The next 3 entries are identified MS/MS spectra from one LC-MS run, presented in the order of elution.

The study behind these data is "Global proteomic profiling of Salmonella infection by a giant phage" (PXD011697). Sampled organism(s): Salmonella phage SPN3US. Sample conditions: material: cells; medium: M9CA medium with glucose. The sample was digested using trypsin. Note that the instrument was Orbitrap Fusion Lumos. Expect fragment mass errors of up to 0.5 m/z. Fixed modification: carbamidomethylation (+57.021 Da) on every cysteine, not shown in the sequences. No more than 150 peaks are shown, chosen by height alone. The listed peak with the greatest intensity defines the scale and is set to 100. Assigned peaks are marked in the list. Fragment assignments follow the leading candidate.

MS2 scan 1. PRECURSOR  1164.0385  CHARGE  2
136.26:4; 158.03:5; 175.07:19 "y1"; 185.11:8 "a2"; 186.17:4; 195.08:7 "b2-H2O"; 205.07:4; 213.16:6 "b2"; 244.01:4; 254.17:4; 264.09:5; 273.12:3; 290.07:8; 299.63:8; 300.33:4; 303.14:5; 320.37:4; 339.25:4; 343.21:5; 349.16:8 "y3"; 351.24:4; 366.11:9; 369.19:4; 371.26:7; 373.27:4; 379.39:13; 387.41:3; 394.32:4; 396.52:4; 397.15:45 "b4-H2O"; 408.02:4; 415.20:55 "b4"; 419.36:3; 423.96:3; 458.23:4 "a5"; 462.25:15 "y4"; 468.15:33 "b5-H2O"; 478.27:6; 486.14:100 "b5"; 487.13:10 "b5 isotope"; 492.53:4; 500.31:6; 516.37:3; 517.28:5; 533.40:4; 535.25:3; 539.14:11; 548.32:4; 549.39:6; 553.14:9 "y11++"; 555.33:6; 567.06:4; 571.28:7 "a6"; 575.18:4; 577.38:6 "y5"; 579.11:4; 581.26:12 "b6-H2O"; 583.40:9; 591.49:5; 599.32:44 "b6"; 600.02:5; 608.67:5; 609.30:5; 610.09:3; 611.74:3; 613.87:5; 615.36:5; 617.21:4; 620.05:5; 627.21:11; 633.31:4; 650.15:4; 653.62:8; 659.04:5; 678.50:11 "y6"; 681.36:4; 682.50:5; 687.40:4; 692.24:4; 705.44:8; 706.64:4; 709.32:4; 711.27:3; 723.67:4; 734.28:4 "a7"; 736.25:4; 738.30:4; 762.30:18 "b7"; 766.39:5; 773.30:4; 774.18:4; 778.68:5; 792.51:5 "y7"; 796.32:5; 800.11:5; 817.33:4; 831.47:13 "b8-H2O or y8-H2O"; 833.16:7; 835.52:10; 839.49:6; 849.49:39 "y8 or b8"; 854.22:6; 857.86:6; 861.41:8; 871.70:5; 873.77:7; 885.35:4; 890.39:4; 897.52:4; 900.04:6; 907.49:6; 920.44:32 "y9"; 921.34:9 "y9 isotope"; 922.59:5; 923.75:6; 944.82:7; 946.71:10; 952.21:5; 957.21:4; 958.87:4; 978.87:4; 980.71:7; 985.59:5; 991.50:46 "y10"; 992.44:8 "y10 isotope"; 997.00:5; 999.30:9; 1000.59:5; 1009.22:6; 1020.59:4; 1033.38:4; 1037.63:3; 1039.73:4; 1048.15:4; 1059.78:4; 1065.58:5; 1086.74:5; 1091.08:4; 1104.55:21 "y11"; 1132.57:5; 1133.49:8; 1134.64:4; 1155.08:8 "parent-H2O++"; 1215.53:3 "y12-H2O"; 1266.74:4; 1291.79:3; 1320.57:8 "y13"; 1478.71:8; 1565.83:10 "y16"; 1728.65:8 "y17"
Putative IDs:
1. [Delta:H(2)C(2)]-EGSDAIYSGTSEIAAGNTDLSSR - 0.90
PTMs: an acetaldehyde adduct on the N-terminus; Intensity explained: 52%

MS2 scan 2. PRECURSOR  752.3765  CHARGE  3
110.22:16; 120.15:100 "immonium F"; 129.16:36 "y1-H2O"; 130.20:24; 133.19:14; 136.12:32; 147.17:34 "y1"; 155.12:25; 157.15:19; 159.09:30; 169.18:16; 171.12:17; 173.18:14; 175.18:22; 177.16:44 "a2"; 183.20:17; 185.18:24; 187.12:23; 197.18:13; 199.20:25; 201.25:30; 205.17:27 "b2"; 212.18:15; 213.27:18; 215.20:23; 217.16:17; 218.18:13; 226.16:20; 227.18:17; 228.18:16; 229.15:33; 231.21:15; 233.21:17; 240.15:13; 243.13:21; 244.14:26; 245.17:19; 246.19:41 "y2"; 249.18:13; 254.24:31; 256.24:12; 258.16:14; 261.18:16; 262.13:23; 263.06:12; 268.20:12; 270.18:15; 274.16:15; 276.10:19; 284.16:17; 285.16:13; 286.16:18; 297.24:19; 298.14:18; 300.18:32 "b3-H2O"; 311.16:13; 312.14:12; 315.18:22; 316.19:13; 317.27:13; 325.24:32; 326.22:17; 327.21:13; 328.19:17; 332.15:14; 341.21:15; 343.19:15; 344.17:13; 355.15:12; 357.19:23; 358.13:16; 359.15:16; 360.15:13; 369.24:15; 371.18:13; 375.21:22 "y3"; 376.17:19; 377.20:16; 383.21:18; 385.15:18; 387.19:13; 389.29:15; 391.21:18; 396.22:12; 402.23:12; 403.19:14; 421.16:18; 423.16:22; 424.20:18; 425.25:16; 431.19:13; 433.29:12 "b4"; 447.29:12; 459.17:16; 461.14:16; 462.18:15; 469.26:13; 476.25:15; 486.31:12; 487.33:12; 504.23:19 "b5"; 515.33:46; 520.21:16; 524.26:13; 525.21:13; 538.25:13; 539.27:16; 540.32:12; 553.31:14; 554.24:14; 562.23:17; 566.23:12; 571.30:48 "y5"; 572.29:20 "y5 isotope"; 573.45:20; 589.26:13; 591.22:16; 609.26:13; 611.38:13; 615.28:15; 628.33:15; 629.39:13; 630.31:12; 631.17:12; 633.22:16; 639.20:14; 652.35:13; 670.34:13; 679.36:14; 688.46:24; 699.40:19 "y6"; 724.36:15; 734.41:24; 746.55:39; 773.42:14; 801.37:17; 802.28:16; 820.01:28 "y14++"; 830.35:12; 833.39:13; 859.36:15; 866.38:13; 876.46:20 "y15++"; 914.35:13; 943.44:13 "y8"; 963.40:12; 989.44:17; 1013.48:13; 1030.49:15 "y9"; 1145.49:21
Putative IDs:
1. GFLDAIFDCAN[Deamidated]SLMKPVEVK - 0.98
PTMs: deamidation on N11; Chemical formula: C101H159N23O31S2; Intensity explained: 19%; From protein: Uncharacterized protein (SPN3US_0055, G5DEE8)

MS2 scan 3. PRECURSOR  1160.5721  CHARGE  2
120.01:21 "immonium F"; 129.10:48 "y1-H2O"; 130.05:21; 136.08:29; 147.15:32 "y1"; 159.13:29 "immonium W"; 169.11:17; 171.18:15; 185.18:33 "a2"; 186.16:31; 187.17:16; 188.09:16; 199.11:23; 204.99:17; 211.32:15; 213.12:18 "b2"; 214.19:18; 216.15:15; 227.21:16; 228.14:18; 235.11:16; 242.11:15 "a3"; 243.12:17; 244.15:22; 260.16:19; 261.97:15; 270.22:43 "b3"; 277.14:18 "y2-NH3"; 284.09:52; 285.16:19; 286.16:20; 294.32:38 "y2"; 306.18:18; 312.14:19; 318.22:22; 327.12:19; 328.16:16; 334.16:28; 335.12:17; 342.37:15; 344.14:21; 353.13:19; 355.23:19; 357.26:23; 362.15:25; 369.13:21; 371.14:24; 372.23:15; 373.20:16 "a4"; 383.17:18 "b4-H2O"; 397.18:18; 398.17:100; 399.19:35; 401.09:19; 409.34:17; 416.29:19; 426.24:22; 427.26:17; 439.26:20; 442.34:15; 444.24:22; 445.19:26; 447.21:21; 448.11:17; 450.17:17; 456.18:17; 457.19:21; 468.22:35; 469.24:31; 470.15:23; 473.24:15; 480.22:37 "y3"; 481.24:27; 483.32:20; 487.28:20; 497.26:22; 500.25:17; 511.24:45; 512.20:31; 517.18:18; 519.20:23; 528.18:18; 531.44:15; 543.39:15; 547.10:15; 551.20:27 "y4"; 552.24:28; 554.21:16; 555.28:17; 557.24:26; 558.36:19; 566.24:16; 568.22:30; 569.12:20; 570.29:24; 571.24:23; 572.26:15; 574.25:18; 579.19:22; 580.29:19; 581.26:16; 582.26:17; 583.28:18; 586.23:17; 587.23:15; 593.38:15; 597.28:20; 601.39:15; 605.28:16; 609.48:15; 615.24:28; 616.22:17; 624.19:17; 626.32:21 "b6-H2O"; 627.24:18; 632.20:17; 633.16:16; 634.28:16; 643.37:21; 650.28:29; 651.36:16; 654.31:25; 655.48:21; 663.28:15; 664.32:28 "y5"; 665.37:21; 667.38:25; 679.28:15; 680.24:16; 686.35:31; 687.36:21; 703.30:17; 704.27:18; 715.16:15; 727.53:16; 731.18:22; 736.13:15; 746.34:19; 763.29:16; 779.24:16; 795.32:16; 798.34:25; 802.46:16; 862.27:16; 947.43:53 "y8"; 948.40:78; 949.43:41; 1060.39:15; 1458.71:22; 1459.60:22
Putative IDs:
1. VIGMENAM[Oxidation]PWNLPADLAWFK selected as M+1 - 0.85
2. none of these - 0.15
PTMs: oxidation on M8; Chemical formula: C108H159N25O28S2; Intensity explained: 15%